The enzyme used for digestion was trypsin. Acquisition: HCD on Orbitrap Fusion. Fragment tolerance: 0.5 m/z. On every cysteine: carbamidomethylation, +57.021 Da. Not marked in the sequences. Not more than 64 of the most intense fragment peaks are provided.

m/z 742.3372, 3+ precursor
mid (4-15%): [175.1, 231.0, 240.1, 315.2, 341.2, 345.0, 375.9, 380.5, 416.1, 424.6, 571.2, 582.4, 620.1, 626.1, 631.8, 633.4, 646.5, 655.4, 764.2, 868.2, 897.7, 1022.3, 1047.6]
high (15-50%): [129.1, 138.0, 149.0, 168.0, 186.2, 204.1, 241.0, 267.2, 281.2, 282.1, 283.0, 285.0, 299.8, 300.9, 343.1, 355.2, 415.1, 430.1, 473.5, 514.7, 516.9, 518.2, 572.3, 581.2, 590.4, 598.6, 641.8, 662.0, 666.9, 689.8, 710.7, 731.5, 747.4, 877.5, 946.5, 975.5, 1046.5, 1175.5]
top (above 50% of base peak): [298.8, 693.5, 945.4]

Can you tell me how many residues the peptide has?
Residue count: 19.

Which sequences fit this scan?
1) EEDSHTTLHETPTTGNHYR - secure, 99%

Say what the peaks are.
175.1 y(1), 473.5 y(8) 2+, 516.9 b(9)-H2O 2+, 571.2 y(4)-H2O, 572.3 y(4)-NH3, 590.4 b(10) 2+, 646.5 y(5), 693.5 y(18)-H2O 3+, 747.4 y(6), 764.2 y(13) 2+, 945.4 y(8), 946.5 y(8) iso1, 1046.5 y(9), 1175.5 y(10)

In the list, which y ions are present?
y1, y5, y6, y8, y9, y10 and y13.

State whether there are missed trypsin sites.
None.

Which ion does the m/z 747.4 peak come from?
mz=747.4; ion=y(6); description=the last 6 residues (TGNHYR), charge 1+